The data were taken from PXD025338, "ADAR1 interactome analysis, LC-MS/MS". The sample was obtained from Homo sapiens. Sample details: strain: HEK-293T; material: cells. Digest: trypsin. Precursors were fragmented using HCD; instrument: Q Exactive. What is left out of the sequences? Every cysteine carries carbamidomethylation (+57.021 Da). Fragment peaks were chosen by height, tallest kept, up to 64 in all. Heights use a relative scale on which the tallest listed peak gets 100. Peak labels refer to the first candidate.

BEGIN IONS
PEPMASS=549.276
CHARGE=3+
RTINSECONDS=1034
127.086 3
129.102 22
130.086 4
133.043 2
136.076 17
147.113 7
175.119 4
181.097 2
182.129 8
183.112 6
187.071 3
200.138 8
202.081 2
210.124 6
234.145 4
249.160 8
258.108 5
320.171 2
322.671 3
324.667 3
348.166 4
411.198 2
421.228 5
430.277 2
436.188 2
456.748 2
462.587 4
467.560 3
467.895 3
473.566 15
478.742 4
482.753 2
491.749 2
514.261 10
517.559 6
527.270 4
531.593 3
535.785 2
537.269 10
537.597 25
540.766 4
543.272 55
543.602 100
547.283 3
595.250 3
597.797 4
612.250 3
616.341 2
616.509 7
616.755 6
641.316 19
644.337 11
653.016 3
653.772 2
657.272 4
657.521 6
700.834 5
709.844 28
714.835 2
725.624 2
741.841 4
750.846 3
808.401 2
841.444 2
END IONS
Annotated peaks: 147.113 y1; 436.188 y3; 808.401 y6; 482.753 y7(2+); 547.283 y8(2+); 597.797 y9(2+); 641.316 y10(2+); 709.844 y11(2+); 473.566 y11(3+); 129.102 y1-H2O; 130.086 y1-NH3; 700.834 y11-H2O(2+); 210.124 b2-H2O; 348.166 b3-NH3; 411.198 b7-NH3(2+); 741.841 b12-NH3(2+); 200.138 a2; 543.272 precursor-H2O(3+); 543.602 precursor-NH3(3+); 133.043 imm C(cam)
First choice: QVHSTERPFKCEK, probability 99%
Mods: only the fixed ones
Calculated monoisotopic mass: 1644.8042 Da
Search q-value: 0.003
Observed mass: 1644.806 Da